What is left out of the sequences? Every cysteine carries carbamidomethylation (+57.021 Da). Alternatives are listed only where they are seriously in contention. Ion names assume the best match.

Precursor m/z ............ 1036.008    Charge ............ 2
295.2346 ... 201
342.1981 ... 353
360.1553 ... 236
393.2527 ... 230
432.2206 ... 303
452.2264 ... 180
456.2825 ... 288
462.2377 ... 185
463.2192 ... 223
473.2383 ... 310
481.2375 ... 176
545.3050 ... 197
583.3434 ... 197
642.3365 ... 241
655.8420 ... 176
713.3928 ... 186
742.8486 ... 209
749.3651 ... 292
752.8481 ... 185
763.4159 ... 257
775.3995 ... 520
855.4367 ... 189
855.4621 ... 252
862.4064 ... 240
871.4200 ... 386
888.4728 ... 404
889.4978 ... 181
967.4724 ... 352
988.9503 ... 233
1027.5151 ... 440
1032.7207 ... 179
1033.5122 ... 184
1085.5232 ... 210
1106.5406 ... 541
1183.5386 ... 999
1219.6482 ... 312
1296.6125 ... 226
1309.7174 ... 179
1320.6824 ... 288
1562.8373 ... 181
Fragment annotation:
342.1981 → b3
432.2206 → y3
463.2192 → internal-IDFS
545.3050 → y4
763.4159 → y6
775.3995 → b7
888.4728 → b8
967.4724 → y8
1027.5151 → precursor-NH3 2+
1183.5386 → y10
1296.6125 → y11
Best candidate: LIDFSAQISEGM(ox)AFIEQR
Confidence: 90%
Explained intensity: 38%
Bonds covered: 7 of 17
Organism: Mus musculus
Measured neutral mass: 2070.001 Da
Order not shown by the fragments: L1-D3, F4-Q7, S9-E10, G11-M12, A13-F14, E16-R18

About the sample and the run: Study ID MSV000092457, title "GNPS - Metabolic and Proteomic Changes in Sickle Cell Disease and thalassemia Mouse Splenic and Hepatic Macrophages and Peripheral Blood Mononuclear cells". Species of origin: Mus musculus. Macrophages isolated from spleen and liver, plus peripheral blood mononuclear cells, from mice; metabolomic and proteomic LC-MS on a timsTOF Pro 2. Experimental condition: material: spleen macrophages; health: beta-thalassemia; genotype: Hbbth3/+ (heterozygous beta1/beta2 globin deletion). Digest: trypsin. The mass spectrometer was timsTOF Pro 2.